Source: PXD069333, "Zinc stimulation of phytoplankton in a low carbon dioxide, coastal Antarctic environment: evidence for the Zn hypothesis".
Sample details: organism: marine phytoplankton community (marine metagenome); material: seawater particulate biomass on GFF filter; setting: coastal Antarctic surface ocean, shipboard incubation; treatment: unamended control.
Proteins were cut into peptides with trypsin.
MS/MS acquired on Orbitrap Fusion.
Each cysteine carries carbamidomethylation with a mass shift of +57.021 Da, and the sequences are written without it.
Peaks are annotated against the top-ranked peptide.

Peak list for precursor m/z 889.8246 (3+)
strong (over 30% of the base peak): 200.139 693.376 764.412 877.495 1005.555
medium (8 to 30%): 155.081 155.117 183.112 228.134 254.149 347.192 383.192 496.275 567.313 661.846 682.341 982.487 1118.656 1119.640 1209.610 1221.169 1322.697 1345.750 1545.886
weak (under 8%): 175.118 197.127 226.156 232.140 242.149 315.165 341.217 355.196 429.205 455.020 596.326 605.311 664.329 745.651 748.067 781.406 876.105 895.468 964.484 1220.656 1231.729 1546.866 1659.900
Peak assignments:
int. PG	155.081
y1	175.118
a2	200.139
b2	228.134
y2	232.140
int. LQ	242.149
int. PGV	254.149
int. NSL	315.165
int. LNL	341.217
y7++	347.192
int. PGVE	383.192
int. NSLN	429.205
int. PGVEL	496.275
int. PGVELA	567.313
y6	596.326
y7	693.376
y8	764.412
y9	877.495
y10	1005.555
y11	1118.656
b12	1209.610
y24++	1220.656
y12	1231.729
b13	1322.697
y13	1345.750
y15	1545.886
y16	1659.900
Rank 1: NIPGVELAN[+0.9840]VNSLNLLQLAPGGHLGR
Confidence: weak, 50%
Lower-ranked matches: NIPGVELANVN[+0.9840]SLNLLQLAPGGHLGR [very weak, 15%]
Neutral mass: 2666.452 Da